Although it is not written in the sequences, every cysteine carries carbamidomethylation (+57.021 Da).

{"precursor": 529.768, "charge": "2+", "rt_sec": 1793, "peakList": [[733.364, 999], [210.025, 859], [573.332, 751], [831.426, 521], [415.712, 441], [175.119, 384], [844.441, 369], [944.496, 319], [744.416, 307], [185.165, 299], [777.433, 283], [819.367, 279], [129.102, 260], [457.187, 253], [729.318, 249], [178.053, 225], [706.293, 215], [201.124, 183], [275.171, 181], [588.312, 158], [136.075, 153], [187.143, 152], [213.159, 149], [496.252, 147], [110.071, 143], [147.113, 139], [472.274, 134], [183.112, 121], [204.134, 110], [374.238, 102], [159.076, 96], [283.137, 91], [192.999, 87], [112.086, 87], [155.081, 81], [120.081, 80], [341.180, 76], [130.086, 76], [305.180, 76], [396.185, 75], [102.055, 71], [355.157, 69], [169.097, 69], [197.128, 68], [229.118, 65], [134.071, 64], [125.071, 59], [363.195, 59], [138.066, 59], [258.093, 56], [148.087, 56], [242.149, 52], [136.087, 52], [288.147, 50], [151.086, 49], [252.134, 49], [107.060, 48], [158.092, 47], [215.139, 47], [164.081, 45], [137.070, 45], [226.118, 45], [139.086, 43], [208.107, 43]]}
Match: IDPCGAAVAGK (confidence 0.99)
Chemical formula: C44H75N13O15S
Calculated mass: 1057.5226 Da
Intensity explained: 33%
Cleavages seen: 7 of 10
Taxon: Chlamydomonas reinhardtii
Peak labels:
m/z 147.113: y1
m/z 204.134: y2
m/z 275.171: y3
m/z 374.238: y4
m/z 573.332: y7
m/z 733.364: y8
m/z 415.712: y9++
m/z 229.118: b2
m/z 129.102: y1-H2O
m/z 130.086: y1-NH3
m/z 201.124: a2
m/z 242.149: internal AAV
m/z 457.187: internal PCGAA

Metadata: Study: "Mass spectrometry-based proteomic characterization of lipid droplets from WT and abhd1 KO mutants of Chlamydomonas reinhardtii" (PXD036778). Source species: Chlamydomonas reinhardtii. Sample details: material: isolated lipid droplets; treatment: nitrogen starvation; genotype: wild type. Proteolytic enzyme: trypsin. Spectrometer: Q Exactive HF.